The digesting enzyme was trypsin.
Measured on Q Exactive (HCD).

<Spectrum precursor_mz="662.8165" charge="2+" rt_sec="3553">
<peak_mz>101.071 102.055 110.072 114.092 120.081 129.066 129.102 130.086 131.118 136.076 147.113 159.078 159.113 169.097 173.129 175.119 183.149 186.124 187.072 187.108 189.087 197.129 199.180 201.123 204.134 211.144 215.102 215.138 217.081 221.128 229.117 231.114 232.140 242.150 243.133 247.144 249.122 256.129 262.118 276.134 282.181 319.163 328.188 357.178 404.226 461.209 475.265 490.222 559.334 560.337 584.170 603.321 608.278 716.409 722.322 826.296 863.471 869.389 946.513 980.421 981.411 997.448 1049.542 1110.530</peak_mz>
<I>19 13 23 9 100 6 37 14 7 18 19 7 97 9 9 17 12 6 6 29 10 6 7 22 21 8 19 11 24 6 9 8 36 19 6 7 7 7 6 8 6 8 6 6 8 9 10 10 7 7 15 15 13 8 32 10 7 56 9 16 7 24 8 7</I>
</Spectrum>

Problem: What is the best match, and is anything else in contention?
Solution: VDIQFNFNDGR
Assignment confidence: very high, 99%

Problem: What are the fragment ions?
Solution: 101.071 Imm-Q; 120.081 Imm-F; 175.119 y1; 187.108 a2; 215.102 b2; 232.140 y2; 328.188 b3; 357.178 int. DIQ; 461.209 y4; 490.222 y8-H2O^2; 608.278 y5; 722.322 y6; 869.389 y7; 980.421 y8-NH3; 997.448 y8; 1110.530 y9